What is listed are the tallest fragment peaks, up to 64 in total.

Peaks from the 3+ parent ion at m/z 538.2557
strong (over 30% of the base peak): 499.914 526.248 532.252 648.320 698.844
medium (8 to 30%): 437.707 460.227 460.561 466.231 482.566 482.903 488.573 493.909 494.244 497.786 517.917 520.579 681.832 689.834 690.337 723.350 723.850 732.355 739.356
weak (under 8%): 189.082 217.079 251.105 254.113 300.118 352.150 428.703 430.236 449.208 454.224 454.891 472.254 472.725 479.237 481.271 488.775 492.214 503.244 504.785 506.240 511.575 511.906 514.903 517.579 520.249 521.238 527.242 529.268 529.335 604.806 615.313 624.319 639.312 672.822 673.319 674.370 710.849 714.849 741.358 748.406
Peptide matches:
1) DTTSKFGHGRFQTM 0.90
Calculated monoisotopic mass: 1611.7464 Da; Bond coverage: 7 of 13; Observed mass: 1611.745 Da
Ions assigned:
698.844 y12++
532.252 p-H2O+++
648.320 y11++
499.914 y13+++
732.355 b13++
739.356 y6
681.832 b12++
466.231 y12+++
690.337 y12-NH3++
437.707 b8++
723.850 b13-H2O++ isotope
723.350 b13-H2O++
689.834 y12-H2O++
604.806 y10++
673.319 b12-NH3++
217.079 b2
300.118 b3-H2O
251.105 y2
428.703 b8-H2O++
672.822 b12-H2O++
639.312 y11-H2O++

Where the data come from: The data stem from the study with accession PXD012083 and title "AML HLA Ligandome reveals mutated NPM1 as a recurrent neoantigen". The sample derives from Homo sapiens. Sample conditions: material: peripheral blood mononuclear cells; clinical group: acute myeloid leukemia; extract: HLA-bound peptides (immunoprecipitation). Protease: none. The fragments were produced by CID.